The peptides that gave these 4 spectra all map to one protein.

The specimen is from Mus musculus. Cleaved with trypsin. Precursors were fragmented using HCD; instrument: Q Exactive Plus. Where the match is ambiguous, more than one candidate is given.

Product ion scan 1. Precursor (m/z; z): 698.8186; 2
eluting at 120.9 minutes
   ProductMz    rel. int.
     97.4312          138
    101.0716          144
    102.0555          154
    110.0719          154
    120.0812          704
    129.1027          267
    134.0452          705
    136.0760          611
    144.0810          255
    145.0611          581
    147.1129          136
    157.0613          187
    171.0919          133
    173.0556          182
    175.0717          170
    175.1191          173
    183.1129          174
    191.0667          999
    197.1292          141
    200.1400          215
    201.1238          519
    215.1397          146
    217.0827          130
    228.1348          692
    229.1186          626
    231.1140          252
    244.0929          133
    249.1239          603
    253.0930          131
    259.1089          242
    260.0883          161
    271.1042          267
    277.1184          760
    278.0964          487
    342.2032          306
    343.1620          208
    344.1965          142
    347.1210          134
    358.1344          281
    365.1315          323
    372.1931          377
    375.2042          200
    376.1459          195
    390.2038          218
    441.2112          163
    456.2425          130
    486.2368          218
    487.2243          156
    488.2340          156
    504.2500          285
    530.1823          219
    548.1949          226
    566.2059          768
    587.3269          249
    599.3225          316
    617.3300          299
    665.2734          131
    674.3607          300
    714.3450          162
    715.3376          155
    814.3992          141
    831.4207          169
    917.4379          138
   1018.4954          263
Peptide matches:
  EFLNIDVGGSSSGD | 99%
Interpreted peaks:
134.0452,y1
191.0667,y2
278.0964,y3
365.1315,y4
566.2059,y7
665.2734,y8
277.1184,b2
390.2038,b3
504.2500,b4
617.3300,b5
831.4207,b7
173.0556,y2-H2O
260.0883,y3-H2O
347.1210,y4-H2O
548.1949,y7-H2O
259.1089,b2-H2O
372.1931,b3-H2O
486.2368,b4-H2O
487.2243,b4-NH3
599.3225,b5-H2O
714.3450,b6-H2O
715.3376,b6-NH3
814.3992,b7-NH3
102.0555,a1
249.1239,a2
145.0611,int GS
157.0613,int SS-H2O
175.0717,int SS
200.1400,int LN-CO
228.1348,int LN
343.1620,int NID
375.2042,int FLN
456.2425,int LNID
120.0812,immonium F
Probably mixed in: DLLVTGAYEITDQSGGAGGLR, 3+, precursor 698.36. Ions: y1 175.1191, b2 229.1186, b3 342.2032, y7 587.3269, y8 674.3607, y11 1018.4954

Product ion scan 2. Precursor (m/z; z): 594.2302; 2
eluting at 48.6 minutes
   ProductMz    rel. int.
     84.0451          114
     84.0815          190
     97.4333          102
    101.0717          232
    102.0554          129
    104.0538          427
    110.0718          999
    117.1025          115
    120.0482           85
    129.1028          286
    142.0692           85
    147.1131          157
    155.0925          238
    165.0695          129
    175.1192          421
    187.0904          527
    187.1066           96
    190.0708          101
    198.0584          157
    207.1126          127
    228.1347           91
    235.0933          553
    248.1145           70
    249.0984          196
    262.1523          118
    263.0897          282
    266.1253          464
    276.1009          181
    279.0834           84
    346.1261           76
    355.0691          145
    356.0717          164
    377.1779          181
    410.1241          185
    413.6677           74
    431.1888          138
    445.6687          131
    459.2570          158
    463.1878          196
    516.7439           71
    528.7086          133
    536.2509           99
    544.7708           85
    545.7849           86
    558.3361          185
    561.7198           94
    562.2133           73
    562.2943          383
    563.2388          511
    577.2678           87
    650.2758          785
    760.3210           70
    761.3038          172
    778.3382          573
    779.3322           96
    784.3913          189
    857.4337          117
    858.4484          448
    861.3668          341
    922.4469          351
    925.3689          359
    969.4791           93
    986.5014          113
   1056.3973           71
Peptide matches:
  MMM[+15.9949]QSGESDR | 99%
Interpreted peaks:
175.1192,y1
377.1779,y3
563.2388,y5
650.2758,y6
778.3382,y7
925.3689,y8
463.1878,y8^2
528.7086,y9^2
263.0897,b2
410.1241,b3
760.3210,y7-H2O
761.3038,y7-NH3
861.3668,y8-CH4SO
431.1888,y8-CH4SO^2
346.1261,b3-CH4SO
235.0933,a2
84.0451,immonium E-H2O
101.0717,immonium Q
102.0554,immonium E
104.0538,immonium M

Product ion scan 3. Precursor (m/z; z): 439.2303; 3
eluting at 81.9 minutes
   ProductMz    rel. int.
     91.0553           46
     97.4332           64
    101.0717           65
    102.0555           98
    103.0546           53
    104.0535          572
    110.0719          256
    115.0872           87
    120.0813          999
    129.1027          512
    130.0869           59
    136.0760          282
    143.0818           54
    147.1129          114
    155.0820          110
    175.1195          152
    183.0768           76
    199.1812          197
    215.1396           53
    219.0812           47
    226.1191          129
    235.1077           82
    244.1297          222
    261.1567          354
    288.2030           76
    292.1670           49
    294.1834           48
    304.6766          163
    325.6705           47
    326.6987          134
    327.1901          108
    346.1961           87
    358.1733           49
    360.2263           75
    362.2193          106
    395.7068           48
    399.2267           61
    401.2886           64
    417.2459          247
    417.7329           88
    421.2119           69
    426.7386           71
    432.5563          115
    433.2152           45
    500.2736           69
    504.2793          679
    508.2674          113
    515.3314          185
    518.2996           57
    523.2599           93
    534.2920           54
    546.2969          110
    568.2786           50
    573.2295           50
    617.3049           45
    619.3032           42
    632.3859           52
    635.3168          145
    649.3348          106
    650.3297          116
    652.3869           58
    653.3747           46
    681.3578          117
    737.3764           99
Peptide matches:
  YKELFMSGVNK | 99%
Interpreted peaks:
147.1129,y1
261.1567,y2
360.2263,y3
417.2459,y4
504.2793,y5
635.3168,y6
292.1670,b2
421.2119,b3
534.2920,b4
681.3578,b5
129.1027,y1-H2O
130.0869,y1-NH3
244.1297,y2-NH3
617.3049,y6-H2O
219.0812,int MS
358.1733,int SGVN
518.2996,int KELF
102.0555,immonium E
104.0535,immonium M
120.0813,immonium F
136.0760,immonium Y

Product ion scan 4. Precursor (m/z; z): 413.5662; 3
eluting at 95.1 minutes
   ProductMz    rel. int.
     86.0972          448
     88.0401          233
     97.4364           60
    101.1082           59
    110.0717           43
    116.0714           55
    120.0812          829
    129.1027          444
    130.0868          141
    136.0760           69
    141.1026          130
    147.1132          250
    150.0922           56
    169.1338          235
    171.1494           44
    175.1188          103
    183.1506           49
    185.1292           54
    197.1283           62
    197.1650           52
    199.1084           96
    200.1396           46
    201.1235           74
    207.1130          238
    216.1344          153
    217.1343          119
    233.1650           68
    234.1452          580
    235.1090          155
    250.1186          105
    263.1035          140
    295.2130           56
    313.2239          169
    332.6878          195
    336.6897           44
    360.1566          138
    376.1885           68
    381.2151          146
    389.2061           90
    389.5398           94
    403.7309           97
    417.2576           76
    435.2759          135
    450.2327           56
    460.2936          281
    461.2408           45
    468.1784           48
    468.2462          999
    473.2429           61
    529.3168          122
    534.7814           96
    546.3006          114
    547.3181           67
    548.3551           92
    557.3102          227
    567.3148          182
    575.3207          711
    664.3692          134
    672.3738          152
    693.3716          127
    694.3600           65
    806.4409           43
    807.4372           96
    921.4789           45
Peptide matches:
  KALFDPVSFSK | 99%
Interpreted peaks:
147.1132,y1
234.1452,y2
381.2151,y3
468.2462,y4
567.3148,y5
664.3692,y6
332.6878,y6^2
200.1396,b2
313.2239,b3
460.2936,b4
575.3207,b5
672.3738,b6
336.6897,b6^2
129.1027,y1-H2O
130.0868,y1-NH3
216.1344,y2-H2O
450.2327,y4-H2O
295.2130,b3-H2O
557.3102,b5-H2O
101.1082,a1
169.1338,int PV-CO
185.1292,int AL
197.1283,int PV
207.1130,int SF-CO
235.1090,int SF
263.1035,int FD
360.1566,int FDP
376.1885,int LFD
473.2429,int LFDP
86.0972,immonium L/I
88.0401,immonium D
120.0812,immonium F
Probably mixed in: APFDLFENRK, 3+, precursor 412.89. Ions: y3 417.2576, y4 546.3006, y5 693.3716, y7 921.4789

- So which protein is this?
  ADP/ATP translocase 4 (Slc25a31, Q3V132).

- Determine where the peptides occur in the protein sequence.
  KALFDPVSFSK (13-23), YKELFMSGVNK (108-118), MMMQSGESDR (251-260), EFLNIDVGGSSSGD (307-320).

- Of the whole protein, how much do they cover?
  Of 320 residues, they cover 46 (14%).